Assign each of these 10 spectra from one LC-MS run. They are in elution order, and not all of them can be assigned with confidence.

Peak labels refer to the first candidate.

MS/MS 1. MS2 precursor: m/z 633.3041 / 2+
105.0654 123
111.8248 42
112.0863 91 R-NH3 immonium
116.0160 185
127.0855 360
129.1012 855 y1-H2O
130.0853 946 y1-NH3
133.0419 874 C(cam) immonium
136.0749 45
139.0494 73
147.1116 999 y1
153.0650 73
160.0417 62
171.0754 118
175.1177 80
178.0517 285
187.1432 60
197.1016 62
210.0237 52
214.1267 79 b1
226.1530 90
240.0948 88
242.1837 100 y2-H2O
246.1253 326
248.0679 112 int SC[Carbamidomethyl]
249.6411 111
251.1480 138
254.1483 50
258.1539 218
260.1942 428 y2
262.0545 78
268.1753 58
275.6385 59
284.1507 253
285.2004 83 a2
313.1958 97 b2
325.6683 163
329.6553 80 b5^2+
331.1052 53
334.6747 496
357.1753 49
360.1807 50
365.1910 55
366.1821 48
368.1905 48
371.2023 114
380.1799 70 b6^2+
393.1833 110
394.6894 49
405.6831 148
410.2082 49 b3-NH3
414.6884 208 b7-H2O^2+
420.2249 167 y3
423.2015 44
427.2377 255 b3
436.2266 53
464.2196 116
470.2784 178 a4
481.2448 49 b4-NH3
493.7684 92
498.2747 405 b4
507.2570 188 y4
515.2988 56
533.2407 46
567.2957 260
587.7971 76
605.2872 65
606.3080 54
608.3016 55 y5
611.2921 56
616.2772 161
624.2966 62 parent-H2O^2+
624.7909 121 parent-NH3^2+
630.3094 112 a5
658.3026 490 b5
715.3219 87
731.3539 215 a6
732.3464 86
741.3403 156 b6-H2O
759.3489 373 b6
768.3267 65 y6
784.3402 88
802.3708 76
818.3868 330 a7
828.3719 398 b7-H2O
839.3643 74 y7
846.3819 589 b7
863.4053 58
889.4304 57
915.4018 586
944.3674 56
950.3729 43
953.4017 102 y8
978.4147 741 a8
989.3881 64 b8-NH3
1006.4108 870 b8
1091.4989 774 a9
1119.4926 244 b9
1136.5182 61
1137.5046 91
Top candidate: [Carbamidomethyl]-RVNAC[Carbamidomethyl]TSC[Carbamidomethyl]IK [0.90]

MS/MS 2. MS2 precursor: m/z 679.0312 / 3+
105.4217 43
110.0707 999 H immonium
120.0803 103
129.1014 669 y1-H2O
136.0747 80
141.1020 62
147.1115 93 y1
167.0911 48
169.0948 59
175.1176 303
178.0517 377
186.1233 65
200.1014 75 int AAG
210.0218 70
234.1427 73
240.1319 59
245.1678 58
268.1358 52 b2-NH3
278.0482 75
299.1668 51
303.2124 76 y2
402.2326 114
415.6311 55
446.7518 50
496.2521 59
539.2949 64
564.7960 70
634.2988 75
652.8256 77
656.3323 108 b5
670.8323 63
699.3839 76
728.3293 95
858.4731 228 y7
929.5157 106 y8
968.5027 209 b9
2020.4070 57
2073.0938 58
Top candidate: QREEIIAAGHAQIQADRK selected as M+1 [0.90]

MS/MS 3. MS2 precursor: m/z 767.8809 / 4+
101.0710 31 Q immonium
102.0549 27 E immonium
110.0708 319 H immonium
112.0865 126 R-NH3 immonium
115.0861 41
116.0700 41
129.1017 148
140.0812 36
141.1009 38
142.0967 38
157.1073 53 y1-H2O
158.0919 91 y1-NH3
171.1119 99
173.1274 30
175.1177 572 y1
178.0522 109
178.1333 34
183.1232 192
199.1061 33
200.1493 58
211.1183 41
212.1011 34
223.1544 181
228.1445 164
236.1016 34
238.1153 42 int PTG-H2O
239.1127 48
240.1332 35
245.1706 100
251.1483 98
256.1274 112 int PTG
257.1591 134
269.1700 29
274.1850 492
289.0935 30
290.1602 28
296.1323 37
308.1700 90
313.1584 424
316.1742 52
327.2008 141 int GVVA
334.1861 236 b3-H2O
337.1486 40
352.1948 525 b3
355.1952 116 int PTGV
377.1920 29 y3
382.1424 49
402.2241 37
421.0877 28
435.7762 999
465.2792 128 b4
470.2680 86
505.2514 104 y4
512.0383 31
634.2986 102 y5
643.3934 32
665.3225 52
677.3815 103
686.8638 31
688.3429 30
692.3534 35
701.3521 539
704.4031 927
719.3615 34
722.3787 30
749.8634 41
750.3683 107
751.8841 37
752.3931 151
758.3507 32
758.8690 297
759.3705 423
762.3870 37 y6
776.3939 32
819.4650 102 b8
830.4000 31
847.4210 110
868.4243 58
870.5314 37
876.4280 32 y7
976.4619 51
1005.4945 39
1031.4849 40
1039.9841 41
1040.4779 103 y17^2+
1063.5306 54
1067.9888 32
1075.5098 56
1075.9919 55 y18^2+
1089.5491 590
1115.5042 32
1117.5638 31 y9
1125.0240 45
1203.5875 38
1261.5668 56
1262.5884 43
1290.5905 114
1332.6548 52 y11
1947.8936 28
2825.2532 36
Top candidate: ITHIPTGVVASC[Carbamidomethyl]QN[Deamidated]EKSQLQNKEQAMR [0.65]; else ITHIPTGVVASC[Carbamidomethyl]Q[Deamidated]NEKSQLQNKEQAMR [0.25]; else ITHIPTGVVASC[Carbamidomethyl]QNEKSQLQNKEQAMR selected as M+1 [0.05]

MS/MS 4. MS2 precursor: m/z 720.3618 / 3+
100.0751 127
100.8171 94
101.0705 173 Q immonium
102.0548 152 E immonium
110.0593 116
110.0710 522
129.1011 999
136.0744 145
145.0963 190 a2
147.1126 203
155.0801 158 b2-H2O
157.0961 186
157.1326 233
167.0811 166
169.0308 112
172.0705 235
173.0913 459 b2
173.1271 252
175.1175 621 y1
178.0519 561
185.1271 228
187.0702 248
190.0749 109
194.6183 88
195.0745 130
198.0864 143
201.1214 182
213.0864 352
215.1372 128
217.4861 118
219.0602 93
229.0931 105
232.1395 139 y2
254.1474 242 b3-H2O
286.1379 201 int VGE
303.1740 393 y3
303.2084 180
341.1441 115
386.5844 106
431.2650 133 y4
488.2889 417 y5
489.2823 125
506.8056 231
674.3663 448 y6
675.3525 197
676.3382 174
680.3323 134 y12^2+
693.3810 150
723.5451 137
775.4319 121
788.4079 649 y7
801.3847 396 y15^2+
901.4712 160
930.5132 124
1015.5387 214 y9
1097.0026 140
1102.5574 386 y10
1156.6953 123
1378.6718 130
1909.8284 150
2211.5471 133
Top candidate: ATVGEVGNAEQSNINWGKAGR selected as M+1 [0.90]

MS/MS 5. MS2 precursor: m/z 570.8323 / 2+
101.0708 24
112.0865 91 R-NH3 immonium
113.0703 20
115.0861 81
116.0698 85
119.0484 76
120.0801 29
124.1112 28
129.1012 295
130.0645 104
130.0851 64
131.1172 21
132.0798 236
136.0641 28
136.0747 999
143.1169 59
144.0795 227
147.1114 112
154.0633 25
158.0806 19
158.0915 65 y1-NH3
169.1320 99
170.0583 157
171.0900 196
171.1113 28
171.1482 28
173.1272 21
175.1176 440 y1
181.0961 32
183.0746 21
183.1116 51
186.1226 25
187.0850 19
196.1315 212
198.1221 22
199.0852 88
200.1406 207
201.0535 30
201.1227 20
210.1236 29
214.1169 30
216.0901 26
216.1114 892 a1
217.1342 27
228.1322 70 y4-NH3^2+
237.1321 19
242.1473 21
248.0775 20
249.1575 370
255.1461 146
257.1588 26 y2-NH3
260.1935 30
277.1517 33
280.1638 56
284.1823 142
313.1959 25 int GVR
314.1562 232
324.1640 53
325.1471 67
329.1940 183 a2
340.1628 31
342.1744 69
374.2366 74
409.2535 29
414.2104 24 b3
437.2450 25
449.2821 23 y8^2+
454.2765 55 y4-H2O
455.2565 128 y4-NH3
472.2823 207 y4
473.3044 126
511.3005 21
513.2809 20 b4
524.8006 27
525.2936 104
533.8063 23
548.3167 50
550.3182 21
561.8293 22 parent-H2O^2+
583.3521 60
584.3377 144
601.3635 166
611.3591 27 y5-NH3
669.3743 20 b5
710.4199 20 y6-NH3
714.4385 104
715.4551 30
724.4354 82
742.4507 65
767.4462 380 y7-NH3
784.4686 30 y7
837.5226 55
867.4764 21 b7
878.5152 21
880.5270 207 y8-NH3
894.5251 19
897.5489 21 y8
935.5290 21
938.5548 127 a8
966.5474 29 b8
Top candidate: [Carbamidomethyl]-WLGVRPTVR [0.90]

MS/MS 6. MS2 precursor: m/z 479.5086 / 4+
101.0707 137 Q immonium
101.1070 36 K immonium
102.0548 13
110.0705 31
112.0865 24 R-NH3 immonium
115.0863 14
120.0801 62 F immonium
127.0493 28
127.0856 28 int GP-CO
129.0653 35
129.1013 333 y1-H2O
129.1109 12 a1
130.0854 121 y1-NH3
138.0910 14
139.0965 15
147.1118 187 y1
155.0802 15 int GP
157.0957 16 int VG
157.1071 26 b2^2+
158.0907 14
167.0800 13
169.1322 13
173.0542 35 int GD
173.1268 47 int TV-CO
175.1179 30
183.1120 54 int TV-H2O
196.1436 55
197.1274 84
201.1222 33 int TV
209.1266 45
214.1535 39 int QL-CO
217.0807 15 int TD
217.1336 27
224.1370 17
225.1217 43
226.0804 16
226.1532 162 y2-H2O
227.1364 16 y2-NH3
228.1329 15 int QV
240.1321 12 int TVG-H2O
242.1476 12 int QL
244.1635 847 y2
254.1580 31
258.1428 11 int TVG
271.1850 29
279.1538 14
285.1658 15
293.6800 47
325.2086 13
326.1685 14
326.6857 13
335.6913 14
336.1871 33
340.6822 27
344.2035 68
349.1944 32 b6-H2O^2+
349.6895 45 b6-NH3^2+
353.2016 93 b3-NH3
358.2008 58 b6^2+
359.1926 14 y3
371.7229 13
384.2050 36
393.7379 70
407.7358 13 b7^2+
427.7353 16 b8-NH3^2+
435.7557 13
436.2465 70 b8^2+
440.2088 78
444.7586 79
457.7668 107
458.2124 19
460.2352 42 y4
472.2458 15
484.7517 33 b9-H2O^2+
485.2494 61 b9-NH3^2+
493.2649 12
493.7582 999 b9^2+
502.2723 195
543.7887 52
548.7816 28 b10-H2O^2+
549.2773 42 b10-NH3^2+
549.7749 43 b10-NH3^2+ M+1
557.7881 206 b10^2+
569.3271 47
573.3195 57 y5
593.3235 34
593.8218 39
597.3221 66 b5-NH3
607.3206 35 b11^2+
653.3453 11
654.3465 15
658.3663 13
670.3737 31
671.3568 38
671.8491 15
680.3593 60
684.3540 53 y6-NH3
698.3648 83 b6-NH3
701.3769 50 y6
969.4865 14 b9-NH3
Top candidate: RRGPFTVGDQVQLTDPK selected as M+1 [0.99]

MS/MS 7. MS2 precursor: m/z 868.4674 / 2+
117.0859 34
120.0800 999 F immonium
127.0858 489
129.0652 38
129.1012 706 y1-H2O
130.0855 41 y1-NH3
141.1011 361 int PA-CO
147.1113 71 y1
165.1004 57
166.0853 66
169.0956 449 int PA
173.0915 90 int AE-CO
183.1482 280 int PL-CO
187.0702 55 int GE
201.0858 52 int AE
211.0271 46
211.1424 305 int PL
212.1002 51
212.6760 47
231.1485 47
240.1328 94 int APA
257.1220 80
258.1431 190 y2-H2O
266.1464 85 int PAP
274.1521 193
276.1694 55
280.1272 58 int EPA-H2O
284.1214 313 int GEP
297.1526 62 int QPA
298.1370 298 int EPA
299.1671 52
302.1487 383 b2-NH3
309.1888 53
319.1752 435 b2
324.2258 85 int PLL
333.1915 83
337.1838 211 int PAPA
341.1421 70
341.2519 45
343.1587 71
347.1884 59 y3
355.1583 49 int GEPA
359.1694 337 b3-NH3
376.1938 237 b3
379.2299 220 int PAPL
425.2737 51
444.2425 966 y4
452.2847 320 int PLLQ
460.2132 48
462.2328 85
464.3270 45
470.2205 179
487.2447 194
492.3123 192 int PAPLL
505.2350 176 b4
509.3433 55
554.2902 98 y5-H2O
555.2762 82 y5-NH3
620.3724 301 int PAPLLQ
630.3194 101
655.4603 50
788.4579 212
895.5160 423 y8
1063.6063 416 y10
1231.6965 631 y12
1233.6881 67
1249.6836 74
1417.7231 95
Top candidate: FK[Carbamyl]GEPAPAPLLQPAEK [0.60]; else [Carbamyl]-FKGEPAPAPLLQPAEK [0.30]
Positional isomers that this scan does not fully resolve.

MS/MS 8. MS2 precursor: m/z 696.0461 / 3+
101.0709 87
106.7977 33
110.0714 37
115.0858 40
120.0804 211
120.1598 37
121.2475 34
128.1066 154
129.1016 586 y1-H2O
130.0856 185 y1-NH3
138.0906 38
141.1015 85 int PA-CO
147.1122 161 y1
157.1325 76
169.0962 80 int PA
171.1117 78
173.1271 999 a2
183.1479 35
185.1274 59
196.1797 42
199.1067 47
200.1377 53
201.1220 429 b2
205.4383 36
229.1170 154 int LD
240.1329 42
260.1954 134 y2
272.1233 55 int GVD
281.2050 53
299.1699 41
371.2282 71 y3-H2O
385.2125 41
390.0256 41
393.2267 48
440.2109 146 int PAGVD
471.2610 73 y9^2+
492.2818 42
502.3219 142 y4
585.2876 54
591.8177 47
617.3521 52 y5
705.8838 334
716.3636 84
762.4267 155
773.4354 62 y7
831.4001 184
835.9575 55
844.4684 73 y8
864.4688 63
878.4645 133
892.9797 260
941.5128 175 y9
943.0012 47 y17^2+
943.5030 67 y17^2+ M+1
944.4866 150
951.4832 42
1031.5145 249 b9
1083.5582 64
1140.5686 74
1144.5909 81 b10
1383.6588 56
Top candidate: TVDSLMRLDLPAGVDIEIK selected as M+1 [0.99]

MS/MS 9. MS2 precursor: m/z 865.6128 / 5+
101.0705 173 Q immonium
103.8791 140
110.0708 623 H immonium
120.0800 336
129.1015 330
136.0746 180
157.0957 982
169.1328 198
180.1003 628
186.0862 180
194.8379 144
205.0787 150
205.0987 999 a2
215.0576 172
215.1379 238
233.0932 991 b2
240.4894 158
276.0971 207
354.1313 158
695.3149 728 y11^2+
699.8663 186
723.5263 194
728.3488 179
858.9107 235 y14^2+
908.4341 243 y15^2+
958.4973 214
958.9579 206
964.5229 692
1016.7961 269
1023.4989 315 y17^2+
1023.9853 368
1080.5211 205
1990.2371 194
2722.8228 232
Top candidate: TMIM[Oxidation]QAIANAITHNNPEC[Carbamidomethyl]HLMVVLVDERPEEVTDMQR selected as M+2 [0.45]; else TMIMQAIANAITHNNPEC[Carbamidomethyl]HLM[Oxidation]VVLVDERPEEVTDMQR selected as M+2 [0.05]
Positional isomers that this scan does not fully resolve.

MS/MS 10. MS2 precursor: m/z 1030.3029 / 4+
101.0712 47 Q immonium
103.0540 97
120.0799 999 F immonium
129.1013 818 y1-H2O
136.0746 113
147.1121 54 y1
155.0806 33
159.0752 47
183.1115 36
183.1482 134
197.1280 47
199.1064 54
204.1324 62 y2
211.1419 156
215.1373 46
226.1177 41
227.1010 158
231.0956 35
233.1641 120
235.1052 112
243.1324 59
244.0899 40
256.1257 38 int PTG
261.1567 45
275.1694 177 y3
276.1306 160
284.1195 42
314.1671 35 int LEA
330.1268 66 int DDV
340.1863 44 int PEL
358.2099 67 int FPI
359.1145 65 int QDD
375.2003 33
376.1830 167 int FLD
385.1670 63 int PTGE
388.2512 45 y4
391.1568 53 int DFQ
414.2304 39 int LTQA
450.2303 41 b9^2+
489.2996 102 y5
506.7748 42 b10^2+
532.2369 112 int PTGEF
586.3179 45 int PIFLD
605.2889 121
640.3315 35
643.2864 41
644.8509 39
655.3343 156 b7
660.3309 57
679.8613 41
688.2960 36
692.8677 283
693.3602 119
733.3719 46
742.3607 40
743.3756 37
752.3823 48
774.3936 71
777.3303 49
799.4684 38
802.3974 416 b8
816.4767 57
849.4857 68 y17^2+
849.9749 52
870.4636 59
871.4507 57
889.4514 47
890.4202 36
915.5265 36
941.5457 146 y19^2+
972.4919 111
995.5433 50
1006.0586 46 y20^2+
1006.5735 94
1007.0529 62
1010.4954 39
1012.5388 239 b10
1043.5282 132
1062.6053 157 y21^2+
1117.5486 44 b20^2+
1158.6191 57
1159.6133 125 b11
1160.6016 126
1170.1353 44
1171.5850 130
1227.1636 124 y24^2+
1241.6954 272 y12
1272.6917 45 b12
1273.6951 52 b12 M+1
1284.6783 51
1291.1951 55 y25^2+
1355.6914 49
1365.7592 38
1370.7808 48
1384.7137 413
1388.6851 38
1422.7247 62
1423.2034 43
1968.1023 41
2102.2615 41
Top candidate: AAKPTGEFPIFLDFQDDVLEALTGAVKPELTQALTIAGK selected as M+3 [0.99]

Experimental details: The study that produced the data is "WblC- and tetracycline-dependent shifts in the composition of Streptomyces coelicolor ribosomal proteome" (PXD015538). The sample under study is from Streptomyces coelicolor A3(2). Recorded for this sample: strain: A3(2); material: 70S ribosome fraction; genotype: wild type; treatment: untreated. Proteolytic enzyme: trypsin. Recorded with HCD fragmentation (instrument: Q Exactive).